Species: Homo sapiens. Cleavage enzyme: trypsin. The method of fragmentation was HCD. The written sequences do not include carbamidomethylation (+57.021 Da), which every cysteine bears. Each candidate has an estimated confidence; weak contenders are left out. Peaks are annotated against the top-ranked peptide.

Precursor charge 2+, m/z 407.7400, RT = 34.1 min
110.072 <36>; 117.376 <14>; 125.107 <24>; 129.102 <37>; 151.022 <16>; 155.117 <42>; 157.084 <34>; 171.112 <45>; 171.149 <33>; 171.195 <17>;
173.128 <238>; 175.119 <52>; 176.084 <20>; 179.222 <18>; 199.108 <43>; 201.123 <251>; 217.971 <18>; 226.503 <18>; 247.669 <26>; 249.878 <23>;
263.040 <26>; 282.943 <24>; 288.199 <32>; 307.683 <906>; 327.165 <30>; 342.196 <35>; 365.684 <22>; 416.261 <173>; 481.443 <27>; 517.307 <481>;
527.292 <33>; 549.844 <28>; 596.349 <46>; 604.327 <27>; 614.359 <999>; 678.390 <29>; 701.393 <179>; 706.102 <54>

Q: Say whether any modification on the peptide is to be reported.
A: No reportable modification.

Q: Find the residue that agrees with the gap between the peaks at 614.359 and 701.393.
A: The gap is 87.034, which matches serine (S), residue mass 87.032.

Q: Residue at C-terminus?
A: Arginine, written R.

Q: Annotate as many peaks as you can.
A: 175.119 y1, 288.199 y2, 416.261 y3, 517.307 y4, 614.359 y5, 307.683 y5(2+), 701.393 y6, 201.123 b2, 596.349 y5-H2O, 342.196 y6-H2O(2+), 173.128 a2, 171.112 int. PT-CO, 199.108 int. PT, 327.165 int. PTQ

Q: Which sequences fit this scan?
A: LSPTQLR
Match confidence: 99%
Alternative assignments: nothing close

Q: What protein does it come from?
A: Protein timeless homolog (TIMELESS, Q9UNS1), residues 1086 to 1092.

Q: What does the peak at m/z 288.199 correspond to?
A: At m/z 288.199: y2, corresponding to the last 2 residues (LR), charge 1+.